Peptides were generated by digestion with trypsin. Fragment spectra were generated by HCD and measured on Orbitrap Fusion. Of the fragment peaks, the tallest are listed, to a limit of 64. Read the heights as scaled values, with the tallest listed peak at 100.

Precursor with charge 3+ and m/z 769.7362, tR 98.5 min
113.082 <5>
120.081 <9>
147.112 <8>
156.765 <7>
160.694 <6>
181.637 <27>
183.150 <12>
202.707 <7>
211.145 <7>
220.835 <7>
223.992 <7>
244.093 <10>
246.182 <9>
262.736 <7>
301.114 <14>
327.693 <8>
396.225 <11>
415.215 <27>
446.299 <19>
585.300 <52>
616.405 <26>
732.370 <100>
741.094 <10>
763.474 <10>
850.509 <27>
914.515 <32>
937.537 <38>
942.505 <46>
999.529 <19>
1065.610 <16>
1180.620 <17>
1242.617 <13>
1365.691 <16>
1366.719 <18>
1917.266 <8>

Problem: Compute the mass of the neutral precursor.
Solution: Subtract 1.00728 from the m/z and multiply the result by 3: 2306.187 Da.

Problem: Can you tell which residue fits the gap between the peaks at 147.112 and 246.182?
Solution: The residue mass of valine (V) is 99.068, which matches the gap of 99.070.

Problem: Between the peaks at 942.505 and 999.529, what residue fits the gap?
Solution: Gap of 57.024 observed, consistent with residue mass 57.021 for glycine (G).

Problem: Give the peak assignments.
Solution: 147.11 [y1]; 246.18 [y2]; 446.30 [y4]; 616.41 [y6]; 763.47 [y7]; 850.51 [y8]; 937.54 [y9]; 1180.62 [y11]; 585.30 [b5]; 732.37 [b6]; 415.22 [b7++]; 942.51 [b8]; 999.53 [b9]; 1242.62 [b11]; 914.52 [a8]; 183.15 [internal-PI-CO]; 211.15 [internal-PI]; 244.09 [internal-QD]; 301.11 [internal-GQD]; 396.23 [internal-PIGQ]; 120.08 [imm(F)]

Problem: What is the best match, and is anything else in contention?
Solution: LREADFPIGQDQSSFGLSLVK - secure

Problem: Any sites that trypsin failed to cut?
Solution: Yes, 1: after R2.

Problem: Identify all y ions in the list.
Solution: y1, y2, y4, y6, y7, y8, y9 and y11.

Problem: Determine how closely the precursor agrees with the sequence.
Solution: Theoretical m/z 769.7375; mass error -1.7 ppm.

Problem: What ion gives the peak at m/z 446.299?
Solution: The peak at m/z 446.299 is the ion y4, which here means the last 4 residues (SLVK), charge 1+.